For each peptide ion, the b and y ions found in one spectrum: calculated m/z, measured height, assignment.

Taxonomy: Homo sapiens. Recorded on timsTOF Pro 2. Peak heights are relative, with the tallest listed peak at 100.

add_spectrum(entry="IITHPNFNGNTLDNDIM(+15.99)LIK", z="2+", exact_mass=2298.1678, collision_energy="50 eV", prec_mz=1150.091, peaks=[
    (260.197,22,"y2"),
    (373.281,38,"y3"),
    (465.282,100,"b4"),
    (520.316,29,"y4"),
    (633.400,33,"y5"),
    (676.378,31,"b6"),
    (748.427,9,"y6"),
    (823.446,22,"b7"),
    (862.470,53,"y7"),
    (937.489,7,"b8"),
    (977.497,13,"y8"),
    (994.510,13,"b9"),
    (1090.581,13,"y9"),
    (1108.553,15,"b10"),
    (1209.601,24,"b11"),
    (1322.685,16,"b12"),
    (1362.693,17,"y12"),
    (1437.712,15,"b13"),
    (1476.736,16,"y13"),
    (1666.782,3,"b15")
])

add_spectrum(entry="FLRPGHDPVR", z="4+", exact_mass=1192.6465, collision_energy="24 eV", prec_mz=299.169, peaks=[
    (274.187,39,"y2"),
    (371.240,100,"y3"),
    (486.267,37,"y4"),
    (571.335,25,"b5"),
    (680.347,25,"y6"),
    (777.400,36,"y7"),
    (823.421,38,"b7")
])

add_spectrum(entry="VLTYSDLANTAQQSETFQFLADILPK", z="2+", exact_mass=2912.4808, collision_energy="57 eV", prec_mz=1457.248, peaks=[
    (244.166,94,"y2"),
    (357.250,20,"y3"),
    (470.334,100,"y4"),
    (585.361,93,"y5"),
    (656.398,40,"y6"),
    (679.330,59,"b6"),
    (769.482,73,"y7"),
    (792.414,35,"b7"),
    (863.451,57,"b8"),
    (916.550,28,"y8"),
    (977.494,62,"b9"),
    (1044.609,75,"y9"),
    (1078.542,61,"b10"),
    (1277.637,35,"b12"),
    (1405.696,46,"b13"),
    (1621.770,32,"b15")
])

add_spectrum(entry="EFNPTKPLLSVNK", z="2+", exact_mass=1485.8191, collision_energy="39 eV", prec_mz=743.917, peaks=[
    (261.156,46,"y2"),
    (277.118,66,"b2"),
    (360.224,70,"y3"),
    (391.161,59,"b3"),
    (447.256,85,"y4"),
    (488.214,44,"b4"),
    (560.340,41,"y5"),
    (589.262,43,"b5"),
    (673.424,60,"y6"),
    (717.357,40,"b6"),
    (770.477,100,"y7"),
    (814.409,33,"b7"),
    (898.572,34,"y8"),
    (927.493,29,"b8"),
    (999.620,53,"y9"),
    (1040.578,91,"b9"),
    (1096.672,67,"y10"),
    (1127.609,33,"b10"),
    (1210.715,45,"y11"),
    (1226.678,32,"b11"),
    (1340.721,11,"b12")
])

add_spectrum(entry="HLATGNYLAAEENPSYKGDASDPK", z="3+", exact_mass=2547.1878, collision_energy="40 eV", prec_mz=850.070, peaks=[
    (161.597,7,"b3(2+)"),
    (244.166,50,"y2"),
    (582.780,63,"y11(2+)"),
    (594.299,61,"b6"),
    (639.802,100,"y12(2+)"),
    (689.310,57,"y7"),
    (804.363,64,"y15(2+)"),
    (817.405,43,"y8"),
    (839.881,45,"y16(2+)"),
    (870.447,67,"b8"),
    (958.961,7,"b18(2+)"),
    (977.955,99,"y18(2+)"),
    (1012.521,16,"b10"),
    (1051.993,68,"b20(2+)"),
    (1067.500,8,"y10"),
    (1153.022,60,"b22(2+)"),
    (1164.553,30,"y11"),
    (1384.649,7,"b13")
])

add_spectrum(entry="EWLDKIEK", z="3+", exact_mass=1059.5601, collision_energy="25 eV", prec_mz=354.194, peaks=[
    (276.155,64,"y2"),
    (316.684,58,"y5(2+)"),
    (373.226,100,"y6(2+)"),
    (389.239,71,"y3"),
    (517.334,56,"y4"),
    (632.361,41,"y5"),
    (745.445,31,"y6"),
    (785.419,29,"b6")
])

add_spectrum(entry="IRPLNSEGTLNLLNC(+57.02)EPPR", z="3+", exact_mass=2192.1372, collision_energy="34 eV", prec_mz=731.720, peaks=[
    (369.224,50,"y3"),
    (443.216,44,"y7(2+)"),
    (480.329,40,"b4"),
    (484.762,47,"b9(2+)"),
    (498.267,43,"y4"),
    (541.304,43,"b10(2+)"),
    (556.779,52,"y9(2+)"),
    (594.372,31,"b5"),
    (598.325,75,"b11(2+)"),
    (613.322,33,"y10(2+)"),
    (654.867,100,"b12(2+)"),
    (658.298,15,"y5"),
    (681.404,9,"b6"),
    (711.409,33,"b13(2+)"),
    (768.431,38,"b14(2+)"),
    (772.341,69,"y6"),
    (810.447,71,"b7"),
    (848.446,31,"b15(2+)"),
    (867.468,29,"b8"),
    (885.425,54,"y7"),
    (912.967,70,"b16(2+)"),
    (961.494,36,"b17(2+)"),
    (962.483,10,"y17(2+)"),
    (968.516,33,"b9"),
    (998.509,23,"y8"),
    (1040.534,33,"y18(2+)"),
    (1081.600,59,"b10"),
    (1112.552,21,"y9"),
    (1195.643,43,"b11"),
    (1308.727,26,"b12"),
    (1383.705,22,"y12"),
    (1421.811,10,"b13")
])

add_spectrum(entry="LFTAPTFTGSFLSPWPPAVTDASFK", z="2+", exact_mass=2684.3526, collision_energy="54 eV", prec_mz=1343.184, peaks=[
    (261.160,58,"b2"),
    (433.245,46,"b4"),
    (452.250,68,"y4"),
    (530.297,9,"b5"),
    (631.345,9,"b6"),
    (668.325,41,"y6"),
    (767.393,51,"y7"),
    (778.413,100,"b7"),
    (838.430,46,"y8"),
    (879.461,20,"b8"),
    (935.483,90,"y9"),
    (936.483,51,"b9"),
    (1032.536,37,"y10"),
    (1283.667,37,"b12"),
    (1315.668,42,"y12"),
    (1370.699,25,"b13"),
    (1402.700,64,"y13"),
    (1653.831,21,"b15")
])

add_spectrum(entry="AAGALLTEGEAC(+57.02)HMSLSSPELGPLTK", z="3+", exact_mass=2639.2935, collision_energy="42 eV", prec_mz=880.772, peaks=[
    (200.103,43,"b3"),
    (271.140,40,"b4"),
    (384.224,47,"b5"),
    (427.753,41,"y8(2+)"),
    (458.297,39,"y4"),
    (497.308,37,"b6"),
    (515.319,59,"y5"),
    (598.356,33,"b7"),
    (628.403,39,"y6"),
    (680.363,48,"y13(2+)"),
    (727.398,5,"b8"),
    (750.334,38,"b15(2+)"),
    (828.908,33,"y15(2+)"),
    (854.498,61,"y8"),
    (864.426,29,"y16(2+)"),
    (893.909,58,"b18(2+)"),
    (913.463,21,"b10"),
    (941.530,47,"y9"),
    (957.458,100,"y18(2+)"),
    (984.500,36,"b11"),
    (1021.980,95,"y19(2+)"),
    (1028.562,16,"y10"),
    (1063.498,40,"b21(2+)"),
    (1072.504,87,"y20(2+)"),
    (1129.046,42,"y21(2+)"),
    (1141.646,31,"y11"),
    (1185.588,42,"y22(2+)"),
    (1228.678,37,"y12")
])

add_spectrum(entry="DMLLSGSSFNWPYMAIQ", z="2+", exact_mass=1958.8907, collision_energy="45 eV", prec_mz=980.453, peaks=[
    (247.075,100,"b2"),
    (360.159,49,"b3"),
    (462.238,66,"y4"),
    (560.275,44,"b5"),
    (625.301,34,"y5"),
    (722.354,71,"y6"),
    (1169.545,61,"y9"),
    (1238.551,34,"b11")
])

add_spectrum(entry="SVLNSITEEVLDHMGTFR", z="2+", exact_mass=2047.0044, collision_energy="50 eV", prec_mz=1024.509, peaks=[
    (300.192,19,"b3"),
    (414.235,89,"b4"),
    (423.235,81,"y3"),
    (480.257,62,"y4"),
    (501.267,71,"b5"),
    (611.297,80,"y5"),
    (614.351,31,"b6"),
    (748.356,49,"y6"),
    (844.441,52,"b8"),
    (863.383,49,"y7"),
    (973.484,65,"b9"),
    (976.467,100,"y8"),
    (1072.552,61,"b10"),
    (1075.535,40,"y9"),
    (1204.578,34,"y10"),
    (1300.663,33,"b12"),
    (1333.620,30,"y11"),
    (1434.668,45,"y12"),
    (1437.722,52,"b13"),
    (1547.752,24,"y13"),
    (1625.784,48,"b15")
])

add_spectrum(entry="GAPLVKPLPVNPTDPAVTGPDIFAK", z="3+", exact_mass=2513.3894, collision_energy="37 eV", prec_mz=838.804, peaks=[
    (339.203,34,"b4"),
    (365.218,32,"y3"),
    (438.271,26,"b5"),
    (478.302,33,"y4"),
    (486.816,19,"b10(2+)"),
    (543.837,25,"b11(2+)"),
    (558.308,30,"y11(2+)"),
    (566.366,11,"b6"),
    (615.822,27,"y12(2+)"),
    (642.887,24,"b13(2+)"),
    (690.382,16,"y6"),
    (700.401,23,"b14(2+)"),
    (714.872,100,"y14(2+)"),
    (747.404,24,"y7"),
    (748.927,20,"b15(2+)"),
    (771.894,35,"y15(2+)"),
    (776.503,32,"b8"),
    (784.446,31,"b16(2+)"),
    (833.980,34,"b17(2+)"),
    (848.451,37,"y8"),
    (869.954,31,"y17(2+)"),
    (913.015,24,"b19(2+)"),
    (947.520,36,"y9"),
    (972.624,28,"b10"),
    (975.023,21,"y19(2+)"),
    (1018.557,18,"y10"),
    (1086.667,20,"b11"),
    (1088.604,29,"y21(2+)"),
    (1115.609,57,"y11"),
    (1145.146,24,"y22(2+)"),
    (1184.649,27,"b24(2+)"),
    (1193.673,21,"y23(2+)"),
    (1230.636,18,"y12"),
    (1284.767,13,"b13"),
    (1331.684,15,"y13"),
    (1399.794,13,"b14"),
    (1428.737,17,"y14")
])

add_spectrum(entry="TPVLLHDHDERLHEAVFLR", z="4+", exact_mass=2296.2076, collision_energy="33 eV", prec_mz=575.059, peaks=[
    (288.203,43,"y2"),
    (436.243,37,"y7(2+)"),
    (524.344,42,"b5"),
    (534.340,23,"y4"),
    (605.377,45,"y5"),
    (635.357,78,"y10(2+)"),
    (692.870,46,"y11(2+)"),
    (713.875,73,"b12(2+)"),
    (734.420,37,"y6"),
    (761.400,45,"y12(2+)"),
    (776.430,51,"b7"),
    (818.913,100,"y13(2+)"),
    (871.478,49,"y7"),
    (882.445,40,"b15(2+)"),
    (887.443,19,"y14(2+)"),
    (913.489,22,"b8"),
    (943.985,30,"y15(2+)"),
    (984.562,22,"y8"),
    (1000.527,52,"y16(2+)")
])